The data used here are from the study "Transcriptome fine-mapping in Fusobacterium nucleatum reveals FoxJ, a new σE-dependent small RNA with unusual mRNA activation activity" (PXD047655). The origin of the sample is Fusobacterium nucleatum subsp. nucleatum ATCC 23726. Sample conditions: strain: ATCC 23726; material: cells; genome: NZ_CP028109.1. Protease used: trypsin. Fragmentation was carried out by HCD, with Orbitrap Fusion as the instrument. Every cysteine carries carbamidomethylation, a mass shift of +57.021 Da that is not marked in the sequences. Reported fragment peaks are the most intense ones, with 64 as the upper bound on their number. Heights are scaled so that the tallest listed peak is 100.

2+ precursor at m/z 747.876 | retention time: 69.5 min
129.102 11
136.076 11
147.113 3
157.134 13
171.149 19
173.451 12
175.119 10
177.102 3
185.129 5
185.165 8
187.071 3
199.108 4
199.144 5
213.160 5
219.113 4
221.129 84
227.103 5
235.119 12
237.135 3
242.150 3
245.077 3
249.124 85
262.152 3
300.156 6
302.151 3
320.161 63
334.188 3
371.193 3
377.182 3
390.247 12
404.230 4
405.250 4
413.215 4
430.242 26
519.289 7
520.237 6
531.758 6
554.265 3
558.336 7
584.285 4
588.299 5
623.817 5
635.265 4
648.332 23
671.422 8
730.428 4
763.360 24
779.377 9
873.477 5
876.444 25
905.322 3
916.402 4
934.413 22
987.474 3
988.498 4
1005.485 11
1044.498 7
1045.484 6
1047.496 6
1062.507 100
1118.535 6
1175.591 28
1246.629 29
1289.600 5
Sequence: TFAIGEIDEESRK (confidence 99%)
Molecular formula: C64H103N17O24; Monoisotopic mass: 1493.7362 Da; Matched intensity: 70%
Explained peaks:
129.102 11 y1-H2O
136.076 11 none
147.113 3 y1
157.134 13 int AI-CO
171.149 19 none
173.451 12 none
175.119 10 none
177.102 3 none
185.129 5 int AI
185.165 8 none
187.071 3 int GE
199.108 4 none
199.144 5 none
213.160 5 none
219.113 4 int FA
221.129 84 a2
227.103 5 none
235.119 12 none
237.135 3 none
242.150 3 int AIG
245.077 3 int DE
249.124 85 b2
262.152 3 none
300.156 6 int IGE
302.151 3 b3-H2O
320.161 63 b3
334.188 3 none
371.193 3 int AIGE
377.182 3 none
390.247 12 y3
404.230 4 none
405.250 4 none
413.215 4 none
430.242 26 none
519.289 7 y4
520.237 6 none
531.758 6 y9++
554.265 3 none
558.336 7 none
584.285 4 none
588.299 5 y10++
623.817 5 y11++
635.265 4 none
648.332 23 y5
671.422 8 none
730.428 4 none
763.360 24 y6
779.377 9 none
873.477 5 none
876.444 25 y7
905.322 3 none
916.402 4 none
934.413 22 none
987.474 3 y8-H2O
988.498 4 none
1005.485 11 y8
1044.498 7 y9-H2O
1045.484 6 y9-NH3
1047.496 6 none
1062.507 100 y9
1118.535 6 none
1175.591 28 y10
1246.629 29 y11
1289.600 5 none
Probable second peptide in the scan: VVYSPHVYVCSGCGHEYNPEIGDEDSDIKPGTR, 5+, precursor 748.14. Ions: 175.119 (y1); 199.144 (b2); 430.242 (y4); 558.336 (y5); 671.422 (y6); 873.477 (y8); 1289.600 (y12)